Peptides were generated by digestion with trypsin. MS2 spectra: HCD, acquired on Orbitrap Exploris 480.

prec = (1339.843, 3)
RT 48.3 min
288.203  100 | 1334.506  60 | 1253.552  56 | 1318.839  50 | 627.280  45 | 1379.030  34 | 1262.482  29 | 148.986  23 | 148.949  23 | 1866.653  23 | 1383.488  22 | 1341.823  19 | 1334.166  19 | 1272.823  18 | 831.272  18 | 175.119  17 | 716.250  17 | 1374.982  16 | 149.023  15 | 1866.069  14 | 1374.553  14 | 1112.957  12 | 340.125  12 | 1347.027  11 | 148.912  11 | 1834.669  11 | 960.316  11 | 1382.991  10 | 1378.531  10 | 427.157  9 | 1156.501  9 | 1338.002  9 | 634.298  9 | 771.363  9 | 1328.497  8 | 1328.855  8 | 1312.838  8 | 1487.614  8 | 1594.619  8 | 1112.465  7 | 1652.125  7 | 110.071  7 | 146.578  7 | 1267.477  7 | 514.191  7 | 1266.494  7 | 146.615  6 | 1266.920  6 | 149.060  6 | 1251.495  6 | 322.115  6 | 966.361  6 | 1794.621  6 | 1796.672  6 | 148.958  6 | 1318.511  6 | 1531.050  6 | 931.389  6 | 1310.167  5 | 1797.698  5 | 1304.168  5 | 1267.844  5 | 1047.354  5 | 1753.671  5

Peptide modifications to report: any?
Yes, the peptide has carbamidomethylation on C14, carbamidomethylation on C15, carbamidomethylation on C18, carbamidomethylation on C20, oxidation on M24, carbamidomethylation on C28 and carbamidomethylation on C30.

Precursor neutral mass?
4016.507 Da, obtained as 3 × (m/z − 1.00728).

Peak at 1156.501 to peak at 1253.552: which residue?
The difference is 97.051, which corresponds to proline (P), residue mass 97.053.

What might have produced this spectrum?
SDHSSSDDESSKPC[+57.0215]C[+57.0215]DLC[+57.0215]MC[+57.0215]TASM[+15.9949]PPQC[+57.0215]HC[+57.0215]ADIR
Estimated probability: 85%
Runners-up: SDHSSSDDESSKPC[+57.0215]C[+57.0215]DLC[+57.0215]M[+15.9949]C[+57.0215]TASMPPQC[+57.0215]HC[+57.0215]ADIR [15%]

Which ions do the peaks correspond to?
110.071 -> H immonium, 175.119 -> y1, 288.203 -> y2, 322.115 -> b3-H2O, 340.125 -> b3, 427.157 -> b4, 514.191 -> b5, 627.280 -> y10(2+), 634.298 -> y5, 716.250 -> b7, 771.363 -> y6, 831.272 -> b8, 931.389 -> y7, 960.316 -> b9, 1047.354 -> b10, 1112.465 -> y18(2+), 1112.957 -> y18(2+) M+1, 1156.501 -> y9, 1253.552 -> y10, 1262.482 -> b12, 1318.511 -> p-CH4SO(3+), 1334.166 -> p-NH3(3+), 1334.506 -> p-NH3(3+) M+1, 1378.531 -> y22(2+), 1382.991 -> b24(2+), 1383.488 -> b24(2+) M+1, 1487.614 -> y12, 1794.621 -> b16

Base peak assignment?
m/z 288.203 = y2; the last 2 residues (IR), charge 1+.

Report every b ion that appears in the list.
b3, b4, b5, b7, b8, b9, b10, b12, b16 and b24.

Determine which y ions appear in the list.
y1, y2, y5, y6, y7, y9, y10, y12, y18 and y22.